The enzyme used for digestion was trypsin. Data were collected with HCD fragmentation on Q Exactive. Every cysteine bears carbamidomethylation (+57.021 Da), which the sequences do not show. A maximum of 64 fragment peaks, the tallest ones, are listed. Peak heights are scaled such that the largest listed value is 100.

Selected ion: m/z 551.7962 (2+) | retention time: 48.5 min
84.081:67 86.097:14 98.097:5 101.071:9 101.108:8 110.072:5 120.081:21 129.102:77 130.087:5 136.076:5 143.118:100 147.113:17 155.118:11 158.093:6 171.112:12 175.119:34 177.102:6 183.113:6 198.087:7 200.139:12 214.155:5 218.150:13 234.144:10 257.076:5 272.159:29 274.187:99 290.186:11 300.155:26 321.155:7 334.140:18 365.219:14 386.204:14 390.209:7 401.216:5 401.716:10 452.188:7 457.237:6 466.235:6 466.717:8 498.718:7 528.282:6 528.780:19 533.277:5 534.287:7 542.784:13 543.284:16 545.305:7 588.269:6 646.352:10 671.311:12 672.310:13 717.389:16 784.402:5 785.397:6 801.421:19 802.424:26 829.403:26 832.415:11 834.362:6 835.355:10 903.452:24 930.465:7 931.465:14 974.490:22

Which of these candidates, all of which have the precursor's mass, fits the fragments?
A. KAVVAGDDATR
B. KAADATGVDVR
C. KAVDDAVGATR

KAADATGVDVR, choice B.

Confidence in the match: near certain
Explained peaks: immonium K-NH3 (84.081), a1 (101.108), y1-NH3 (158.093), y1 (175.119), b2-NH3 (183.113), b2 (200.139), y2 (274.187), b4 (386.204), b5 (457.237), y5-NH3 (528.282), parent-NH3²⁺ (543.284), y5 (545.305), y6 (646.352), y7 (717.389), b9 (829.403), y8 (832.415), y9 (903.452), y10 (974.490)